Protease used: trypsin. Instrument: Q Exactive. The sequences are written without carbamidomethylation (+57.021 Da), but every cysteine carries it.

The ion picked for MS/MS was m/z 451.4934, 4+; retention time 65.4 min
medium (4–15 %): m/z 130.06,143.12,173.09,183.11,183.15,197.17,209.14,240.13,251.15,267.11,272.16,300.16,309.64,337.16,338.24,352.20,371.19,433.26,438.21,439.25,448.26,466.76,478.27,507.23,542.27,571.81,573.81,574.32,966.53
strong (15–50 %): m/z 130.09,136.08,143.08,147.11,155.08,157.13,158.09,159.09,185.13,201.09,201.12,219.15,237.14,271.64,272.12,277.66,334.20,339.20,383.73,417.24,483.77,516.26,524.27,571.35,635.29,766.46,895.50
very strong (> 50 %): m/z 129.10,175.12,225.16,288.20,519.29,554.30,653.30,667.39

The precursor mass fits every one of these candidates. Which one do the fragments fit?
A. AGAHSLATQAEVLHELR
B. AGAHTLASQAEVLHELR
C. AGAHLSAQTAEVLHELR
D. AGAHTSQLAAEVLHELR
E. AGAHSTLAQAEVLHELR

Selected: D, AGAHTSQLAAEVLHELR. Per candidate, the matched b and y ions number 14 for A, 15 for B, 14 for C, 17 for D and 14 for E.

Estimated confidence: confident, 99%
Annotated peaks: 143.08 = internal AA, 157.13 = internal LA-CO, 158.09 = y(1)-NH3, 173.09 = internal AE-CO, 175.12 = y(1), 185.13 = internal LA, 201.09 = internal AE, 251.15 = internal LH, 267.11 = internal HE, 272.12 = internal AAE, 277.66 = y(4)^2, 288.20 = y(2), 300.16 = internal AEV, 334.20 = y(5)^2, 337.16 = b(4), 371.19 = internal AAEV, 383.73 = y(6)^2, 417.24 = y(3), 438.21 = b(5), 439.25 = y(7)-H2O^2, 448.26 = y(7)^2, 483.77 = y(8)^2, 507.23 = b(6)-H2O, 519.29 = y(9)^2, 554.30 = y(4), 635.29 = b(7)-H2O, 653.30 = b(7), 667.39 = y(5), 766.46 = y(6), 895.50 = y(7), 966.53 = y(8)